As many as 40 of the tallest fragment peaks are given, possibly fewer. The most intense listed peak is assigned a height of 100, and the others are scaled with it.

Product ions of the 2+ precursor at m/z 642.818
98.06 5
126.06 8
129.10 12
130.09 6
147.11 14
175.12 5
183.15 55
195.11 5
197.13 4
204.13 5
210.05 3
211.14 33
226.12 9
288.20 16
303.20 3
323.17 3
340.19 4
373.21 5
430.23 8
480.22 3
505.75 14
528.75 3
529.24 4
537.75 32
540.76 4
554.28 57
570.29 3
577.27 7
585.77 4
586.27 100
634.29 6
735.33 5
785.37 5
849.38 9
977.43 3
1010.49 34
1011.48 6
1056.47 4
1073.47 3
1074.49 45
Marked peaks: 147.11: y1 +K; 373.21: y3 +PE; 430.23: y4 +G; 577.27: y5 +M[Oxidation]; 634.29: y6 +G; 735.33: y7 +T; 849.38: y8 +N; 977.43: y9 +Q; 1074.49: y10 +P; 537.75: y10(2+); 586.27: y11(2+) +P; 211.14: b2 +LP; 129.10: y1-H2O; 130.09: y1-NH3; 570.29: y6-CH4SO; 480.22: y9-H2O(2+); 1010.49: y10-CH4SO; 1056.47: y10-H2O; 505.75: y10-CH4SO(2+); 528.75: y10-H2O(2+); 529.24: y10-NH3(2+); 554.28: y11-CH4SO(2+); 183.15: a2; 195.11: int PP; 226.12: int PQ; 323.17: int PPQ
Proposed peptides: {"LPPQNTGM[Oxidation]GPEK": "very strong"}
Mods: oxidation on M8
Explained intensity: 87%
Bond coverage: 10 of 11
Species: Caenorhabditis elegans
Observed mass: 1283.621 Da
Residues whose order the peaks leave open: P10-E11

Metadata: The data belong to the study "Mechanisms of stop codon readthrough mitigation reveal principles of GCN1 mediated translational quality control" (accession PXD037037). The study covers Caenorhabditis elegans and Homo sapiens. Proteolytic enzyme: trypsin. MS/MS on Q Exactive HF, fragmentation by HCD.